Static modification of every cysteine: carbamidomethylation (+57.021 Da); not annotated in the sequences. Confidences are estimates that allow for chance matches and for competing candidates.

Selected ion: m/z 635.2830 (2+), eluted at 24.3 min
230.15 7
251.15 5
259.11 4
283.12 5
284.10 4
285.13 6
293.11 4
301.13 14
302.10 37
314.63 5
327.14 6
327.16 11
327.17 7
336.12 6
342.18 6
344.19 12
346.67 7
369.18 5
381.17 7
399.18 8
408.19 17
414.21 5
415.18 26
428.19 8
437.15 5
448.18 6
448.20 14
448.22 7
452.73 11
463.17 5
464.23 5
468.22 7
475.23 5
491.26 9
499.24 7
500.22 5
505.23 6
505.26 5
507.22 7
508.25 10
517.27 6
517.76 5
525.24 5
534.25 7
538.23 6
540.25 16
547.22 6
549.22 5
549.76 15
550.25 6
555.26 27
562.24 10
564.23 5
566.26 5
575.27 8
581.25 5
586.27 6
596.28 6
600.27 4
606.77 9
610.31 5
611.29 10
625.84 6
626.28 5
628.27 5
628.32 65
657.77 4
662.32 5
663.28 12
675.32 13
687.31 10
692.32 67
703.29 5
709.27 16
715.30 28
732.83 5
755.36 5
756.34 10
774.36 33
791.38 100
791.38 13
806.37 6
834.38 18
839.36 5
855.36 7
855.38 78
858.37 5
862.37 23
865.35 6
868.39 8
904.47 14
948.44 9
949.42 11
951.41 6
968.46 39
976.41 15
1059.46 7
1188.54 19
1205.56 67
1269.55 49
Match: GDEIYHFNM[Oxidation]K
Match confidence: 99%
Molecular formula: C56H80N14O18S
Theoretical neutral mass: 1268.5496 Da
Precursor error: +1.5 ppm
Intensity explained: 55%
Precursor neutral mass: 1268.551 Da
Stretches of unproven order: D2-E3
Annotated peaks: 408.19 y3+, 555.26 y4+, 692.32 y5+, 346.67 y5++, 855.38 y6+, 428.19 y6++, 968.46 y7+, 606.77 y9++, 302.10 b3+, 415.18 b4+, 715.30 b6+, 862.37 b7+, 976.41 b8+, 562.24 b9++, 230.15 y2-CH4SO+, 344.19 y3-CH4SO+, 491.26 y4-CH4SO+, 538.23 y4-NH3+, 628.32 y5-CH4SO+, 791.38 y6-CH4SO+, 904.47 y7-CH4SO+, 540.25 y8-H2O++, 687.31 a6+, 834.38 a7+, 626.28 parent-H2O++, 1269.55 parent+, 399.18 internal HFN, 414.21 internal IYH, 448.20 internal YHF

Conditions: Proteins were cut into peptides with trypsin. The spectra were recorded on timsTOF Pro.